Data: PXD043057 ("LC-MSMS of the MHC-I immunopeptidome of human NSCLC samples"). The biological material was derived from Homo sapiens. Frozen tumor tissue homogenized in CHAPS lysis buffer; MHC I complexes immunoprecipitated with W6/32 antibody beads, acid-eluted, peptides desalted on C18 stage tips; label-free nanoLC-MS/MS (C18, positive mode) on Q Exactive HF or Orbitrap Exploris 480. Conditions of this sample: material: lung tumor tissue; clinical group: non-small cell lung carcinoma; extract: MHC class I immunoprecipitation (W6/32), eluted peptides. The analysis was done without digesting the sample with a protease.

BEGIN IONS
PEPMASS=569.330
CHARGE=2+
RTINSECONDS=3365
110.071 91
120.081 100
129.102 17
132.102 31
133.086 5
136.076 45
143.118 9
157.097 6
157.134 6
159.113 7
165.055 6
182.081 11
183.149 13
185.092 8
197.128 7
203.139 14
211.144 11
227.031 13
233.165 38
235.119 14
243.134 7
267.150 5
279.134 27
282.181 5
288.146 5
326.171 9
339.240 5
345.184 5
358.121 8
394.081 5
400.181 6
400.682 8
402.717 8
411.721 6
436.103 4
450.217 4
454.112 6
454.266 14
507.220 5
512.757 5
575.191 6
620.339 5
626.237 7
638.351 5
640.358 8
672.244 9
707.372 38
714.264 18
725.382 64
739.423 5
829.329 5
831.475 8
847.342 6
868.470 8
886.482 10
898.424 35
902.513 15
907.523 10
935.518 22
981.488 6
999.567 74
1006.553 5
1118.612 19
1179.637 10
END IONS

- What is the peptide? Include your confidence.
  * KPLDPSSPLAL - 99%

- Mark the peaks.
  y(1) +L 132.102, y(2) +A 203.139, b(3) +KPL 339.240, b(4) +D 454.266, b(6) +PS 638.351, b(7) +S 725.382, b(8)^2 +P 411.721, b(9) +L 935.518, b(10) +A 1006.553, b(6)-H2O 620.339, b(7)-H2O 707.372, b(8)-H2O^2 402.717, a(9) 907.523, int PLA 282.181, int PLD 326.171

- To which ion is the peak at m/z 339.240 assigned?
  The peak at m/z 339.240 is b(3): the first 3 residues (KPL), charge 1+.